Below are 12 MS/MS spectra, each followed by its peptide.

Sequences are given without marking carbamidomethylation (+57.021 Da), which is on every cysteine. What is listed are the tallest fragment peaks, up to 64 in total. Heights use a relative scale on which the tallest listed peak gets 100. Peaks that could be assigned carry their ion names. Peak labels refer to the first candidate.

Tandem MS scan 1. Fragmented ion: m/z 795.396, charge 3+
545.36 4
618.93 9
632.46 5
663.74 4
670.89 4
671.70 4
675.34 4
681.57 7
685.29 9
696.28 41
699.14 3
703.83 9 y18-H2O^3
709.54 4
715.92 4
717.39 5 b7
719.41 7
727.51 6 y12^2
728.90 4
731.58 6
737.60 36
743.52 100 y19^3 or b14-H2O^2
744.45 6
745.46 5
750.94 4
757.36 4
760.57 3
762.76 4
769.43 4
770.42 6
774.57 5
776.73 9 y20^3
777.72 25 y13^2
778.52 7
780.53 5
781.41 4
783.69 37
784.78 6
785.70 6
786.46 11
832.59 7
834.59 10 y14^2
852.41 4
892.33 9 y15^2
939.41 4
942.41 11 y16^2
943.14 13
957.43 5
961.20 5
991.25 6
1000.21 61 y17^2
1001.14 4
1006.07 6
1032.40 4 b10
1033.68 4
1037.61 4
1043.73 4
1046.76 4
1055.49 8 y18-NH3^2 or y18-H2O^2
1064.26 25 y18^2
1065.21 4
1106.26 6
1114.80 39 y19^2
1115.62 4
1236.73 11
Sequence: GVTQDTDLTTDDLKELVETYK
How sure: 0.99

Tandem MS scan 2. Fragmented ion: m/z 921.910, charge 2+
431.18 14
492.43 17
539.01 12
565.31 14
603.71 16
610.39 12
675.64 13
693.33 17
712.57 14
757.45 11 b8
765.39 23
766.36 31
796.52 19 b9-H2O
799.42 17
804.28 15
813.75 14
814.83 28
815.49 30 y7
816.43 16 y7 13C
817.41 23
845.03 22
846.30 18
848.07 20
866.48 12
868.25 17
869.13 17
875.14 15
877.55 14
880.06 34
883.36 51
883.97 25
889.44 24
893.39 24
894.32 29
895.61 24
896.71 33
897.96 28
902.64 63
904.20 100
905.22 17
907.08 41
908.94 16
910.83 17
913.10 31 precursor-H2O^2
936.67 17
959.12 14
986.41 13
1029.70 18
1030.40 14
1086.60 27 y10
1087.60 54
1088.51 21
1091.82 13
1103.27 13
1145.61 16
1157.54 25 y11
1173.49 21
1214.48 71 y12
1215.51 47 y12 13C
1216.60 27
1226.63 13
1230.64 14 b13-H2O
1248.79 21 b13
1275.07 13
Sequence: TVDEAIGAGVDGYDADM(ox)K
How sure: 0.90

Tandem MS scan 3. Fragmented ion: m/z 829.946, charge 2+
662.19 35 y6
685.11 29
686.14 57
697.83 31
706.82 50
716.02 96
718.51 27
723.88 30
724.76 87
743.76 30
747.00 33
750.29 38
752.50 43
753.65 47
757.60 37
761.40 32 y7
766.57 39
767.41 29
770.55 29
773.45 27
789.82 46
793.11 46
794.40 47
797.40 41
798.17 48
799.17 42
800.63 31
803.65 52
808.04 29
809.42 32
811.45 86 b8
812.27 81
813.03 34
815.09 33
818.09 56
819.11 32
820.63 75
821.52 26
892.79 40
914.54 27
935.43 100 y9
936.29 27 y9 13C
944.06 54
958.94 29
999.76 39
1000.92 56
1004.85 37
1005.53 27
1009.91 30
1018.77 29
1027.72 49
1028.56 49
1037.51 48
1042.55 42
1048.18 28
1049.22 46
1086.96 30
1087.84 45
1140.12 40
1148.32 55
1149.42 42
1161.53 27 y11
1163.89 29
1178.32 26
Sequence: DLPTALISSVDATVEK
How sure: 0.90

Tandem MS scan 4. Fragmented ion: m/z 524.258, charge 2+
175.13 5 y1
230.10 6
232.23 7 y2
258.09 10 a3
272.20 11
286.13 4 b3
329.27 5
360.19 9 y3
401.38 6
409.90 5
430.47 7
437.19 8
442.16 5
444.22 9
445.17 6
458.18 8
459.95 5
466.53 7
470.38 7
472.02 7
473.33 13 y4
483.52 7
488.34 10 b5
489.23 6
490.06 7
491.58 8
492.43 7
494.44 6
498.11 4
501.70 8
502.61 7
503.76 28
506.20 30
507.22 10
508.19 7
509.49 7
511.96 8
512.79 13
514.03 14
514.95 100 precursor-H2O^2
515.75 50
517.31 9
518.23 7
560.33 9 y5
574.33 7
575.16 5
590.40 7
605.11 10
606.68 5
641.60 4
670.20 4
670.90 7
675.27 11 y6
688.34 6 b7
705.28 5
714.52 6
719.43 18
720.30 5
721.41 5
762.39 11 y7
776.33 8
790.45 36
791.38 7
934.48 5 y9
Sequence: LGDSDSLQGR
How sure: 0.99

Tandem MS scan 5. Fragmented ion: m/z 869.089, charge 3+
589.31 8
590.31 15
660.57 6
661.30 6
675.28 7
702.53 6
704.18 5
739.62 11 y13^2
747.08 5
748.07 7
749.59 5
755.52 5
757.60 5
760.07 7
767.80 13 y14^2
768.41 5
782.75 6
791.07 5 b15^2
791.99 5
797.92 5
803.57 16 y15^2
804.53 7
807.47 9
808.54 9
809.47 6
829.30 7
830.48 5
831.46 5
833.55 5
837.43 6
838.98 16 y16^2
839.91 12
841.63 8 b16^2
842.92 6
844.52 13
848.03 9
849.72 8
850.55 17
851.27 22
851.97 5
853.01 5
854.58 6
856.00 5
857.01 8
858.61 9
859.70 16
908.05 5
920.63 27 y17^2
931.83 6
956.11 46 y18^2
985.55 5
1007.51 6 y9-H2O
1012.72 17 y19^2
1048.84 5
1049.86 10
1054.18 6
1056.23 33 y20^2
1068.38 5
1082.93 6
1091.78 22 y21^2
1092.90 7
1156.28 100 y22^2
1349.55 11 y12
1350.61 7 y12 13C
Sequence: FM(ox)EASLAYAAGKPNITDAEYDALK
How sure: 0.99

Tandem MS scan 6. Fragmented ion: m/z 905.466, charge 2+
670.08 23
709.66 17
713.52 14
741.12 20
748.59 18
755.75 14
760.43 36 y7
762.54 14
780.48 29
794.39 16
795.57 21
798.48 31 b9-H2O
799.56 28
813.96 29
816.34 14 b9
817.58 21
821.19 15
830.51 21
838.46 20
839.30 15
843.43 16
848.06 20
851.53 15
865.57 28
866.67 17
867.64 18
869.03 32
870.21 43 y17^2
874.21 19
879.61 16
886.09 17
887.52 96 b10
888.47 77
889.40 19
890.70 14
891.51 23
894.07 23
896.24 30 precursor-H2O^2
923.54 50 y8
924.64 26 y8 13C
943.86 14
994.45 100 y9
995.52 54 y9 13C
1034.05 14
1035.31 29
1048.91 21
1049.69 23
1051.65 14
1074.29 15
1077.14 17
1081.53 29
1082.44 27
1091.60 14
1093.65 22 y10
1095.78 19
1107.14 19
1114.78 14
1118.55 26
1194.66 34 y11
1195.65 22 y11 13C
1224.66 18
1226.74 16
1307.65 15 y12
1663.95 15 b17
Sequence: AATSATLTVAYNDLDGVK
How sure: 0.90

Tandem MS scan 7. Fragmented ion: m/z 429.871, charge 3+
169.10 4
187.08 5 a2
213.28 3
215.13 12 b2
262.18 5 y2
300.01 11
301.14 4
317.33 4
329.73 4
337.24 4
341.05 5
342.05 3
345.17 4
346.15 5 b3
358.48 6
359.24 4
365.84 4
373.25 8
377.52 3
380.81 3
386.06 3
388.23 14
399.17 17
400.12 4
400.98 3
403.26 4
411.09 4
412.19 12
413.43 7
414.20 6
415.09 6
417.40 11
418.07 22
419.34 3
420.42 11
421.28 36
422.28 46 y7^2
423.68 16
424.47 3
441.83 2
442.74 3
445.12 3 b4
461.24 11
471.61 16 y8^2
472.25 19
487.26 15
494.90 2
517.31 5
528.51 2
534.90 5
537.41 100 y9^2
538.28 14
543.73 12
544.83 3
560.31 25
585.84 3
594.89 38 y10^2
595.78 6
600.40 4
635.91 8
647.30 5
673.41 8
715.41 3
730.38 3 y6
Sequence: VDMVIESHDSR
How sure: 0.99

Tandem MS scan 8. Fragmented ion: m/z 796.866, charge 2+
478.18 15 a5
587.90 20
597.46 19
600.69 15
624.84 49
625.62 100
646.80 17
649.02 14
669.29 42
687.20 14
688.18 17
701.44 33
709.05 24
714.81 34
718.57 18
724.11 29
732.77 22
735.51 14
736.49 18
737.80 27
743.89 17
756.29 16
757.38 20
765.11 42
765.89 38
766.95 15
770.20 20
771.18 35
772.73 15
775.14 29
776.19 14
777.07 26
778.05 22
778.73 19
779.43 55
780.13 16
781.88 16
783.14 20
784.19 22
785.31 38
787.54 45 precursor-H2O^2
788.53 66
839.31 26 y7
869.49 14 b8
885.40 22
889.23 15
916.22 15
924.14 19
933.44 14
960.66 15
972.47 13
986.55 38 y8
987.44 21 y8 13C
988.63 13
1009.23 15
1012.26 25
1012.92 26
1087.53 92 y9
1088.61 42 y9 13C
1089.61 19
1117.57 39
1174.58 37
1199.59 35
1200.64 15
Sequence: TGSFITFDSM(ox)ESVR
How sure: 0.90

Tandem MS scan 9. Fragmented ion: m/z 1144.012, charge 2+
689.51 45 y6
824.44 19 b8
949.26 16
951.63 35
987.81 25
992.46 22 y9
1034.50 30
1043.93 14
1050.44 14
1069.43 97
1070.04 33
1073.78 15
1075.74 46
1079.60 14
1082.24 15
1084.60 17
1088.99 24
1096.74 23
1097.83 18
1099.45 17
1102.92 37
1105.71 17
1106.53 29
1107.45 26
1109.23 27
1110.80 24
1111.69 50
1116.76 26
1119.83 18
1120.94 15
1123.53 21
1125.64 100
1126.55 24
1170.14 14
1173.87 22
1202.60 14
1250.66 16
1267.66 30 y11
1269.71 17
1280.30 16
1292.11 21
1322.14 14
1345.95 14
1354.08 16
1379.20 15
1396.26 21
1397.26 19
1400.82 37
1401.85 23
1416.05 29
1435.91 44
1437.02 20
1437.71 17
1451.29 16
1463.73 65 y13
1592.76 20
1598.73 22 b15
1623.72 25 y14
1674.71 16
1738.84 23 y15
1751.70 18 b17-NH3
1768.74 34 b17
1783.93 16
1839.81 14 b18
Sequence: GGASYIDCPVQM(ox)TSDGIAICR
How sure: 0.90

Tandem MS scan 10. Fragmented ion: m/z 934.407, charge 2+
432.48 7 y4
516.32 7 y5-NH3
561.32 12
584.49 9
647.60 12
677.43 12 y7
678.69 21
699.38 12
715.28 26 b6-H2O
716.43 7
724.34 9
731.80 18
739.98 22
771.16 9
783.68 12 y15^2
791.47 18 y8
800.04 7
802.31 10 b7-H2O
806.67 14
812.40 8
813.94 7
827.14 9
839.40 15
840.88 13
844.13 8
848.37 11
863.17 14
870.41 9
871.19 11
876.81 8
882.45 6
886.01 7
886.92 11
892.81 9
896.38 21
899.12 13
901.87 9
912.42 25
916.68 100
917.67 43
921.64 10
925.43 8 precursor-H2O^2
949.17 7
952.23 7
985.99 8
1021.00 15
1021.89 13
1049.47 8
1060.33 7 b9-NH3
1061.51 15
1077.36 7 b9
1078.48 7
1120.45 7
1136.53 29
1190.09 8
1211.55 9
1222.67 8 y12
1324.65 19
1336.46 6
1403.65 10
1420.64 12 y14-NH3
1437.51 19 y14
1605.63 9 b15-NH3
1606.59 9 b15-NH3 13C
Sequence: (ac)-MEQNTSSQENGSTSVAR
How sure: 0.90

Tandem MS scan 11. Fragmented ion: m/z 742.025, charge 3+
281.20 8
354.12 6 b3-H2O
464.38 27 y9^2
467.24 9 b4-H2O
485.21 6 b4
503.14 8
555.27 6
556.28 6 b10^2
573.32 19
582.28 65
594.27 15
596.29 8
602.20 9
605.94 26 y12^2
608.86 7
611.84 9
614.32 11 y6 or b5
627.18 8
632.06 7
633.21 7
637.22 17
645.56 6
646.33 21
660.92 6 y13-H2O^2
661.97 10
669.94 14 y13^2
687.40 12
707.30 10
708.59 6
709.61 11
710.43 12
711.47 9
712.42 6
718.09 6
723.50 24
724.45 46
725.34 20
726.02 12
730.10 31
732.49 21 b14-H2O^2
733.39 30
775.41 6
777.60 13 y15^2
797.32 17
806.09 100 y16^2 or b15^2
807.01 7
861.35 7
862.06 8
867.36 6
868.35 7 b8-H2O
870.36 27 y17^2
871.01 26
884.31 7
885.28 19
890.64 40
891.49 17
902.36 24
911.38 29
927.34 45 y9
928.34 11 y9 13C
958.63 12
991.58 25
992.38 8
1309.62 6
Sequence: ELELEGSQKPGEPSEPSEGPK
How sure: 0.99

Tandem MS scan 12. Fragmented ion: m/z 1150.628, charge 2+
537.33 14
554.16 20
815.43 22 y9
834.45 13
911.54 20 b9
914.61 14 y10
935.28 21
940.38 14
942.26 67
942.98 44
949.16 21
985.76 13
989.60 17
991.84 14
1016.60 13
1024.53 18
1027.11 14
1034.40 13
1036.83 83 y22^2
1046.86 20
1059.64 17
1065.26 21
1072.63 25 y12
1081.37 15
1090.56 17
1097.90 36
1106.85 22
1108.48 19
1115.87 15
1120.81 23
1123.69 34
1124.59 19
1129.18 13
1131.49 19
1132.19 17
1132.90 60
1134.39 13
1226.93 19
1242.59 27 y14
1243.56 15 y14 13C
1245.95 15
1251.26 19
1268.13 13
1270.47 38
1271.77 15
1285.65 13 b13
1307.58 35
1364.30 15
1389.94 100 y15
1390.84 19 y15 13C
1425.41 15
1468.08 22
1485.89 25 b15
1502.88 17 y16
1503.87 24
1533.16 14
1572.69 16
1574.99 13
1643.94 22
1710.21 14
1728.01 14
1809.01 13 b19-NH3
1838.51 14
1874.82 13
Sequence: VEPNSTVAIFGLGTVGLAVAEGAK
How sure: 0.90

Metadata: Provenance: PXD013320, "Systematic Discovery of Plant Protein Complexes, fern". The sample was prepared from Ceratopteris richardii. The digestion used trypsin. The mass spectrometer was Orbitrap Fusion. The fragment scans are low resolution (about ±0.5 m/z).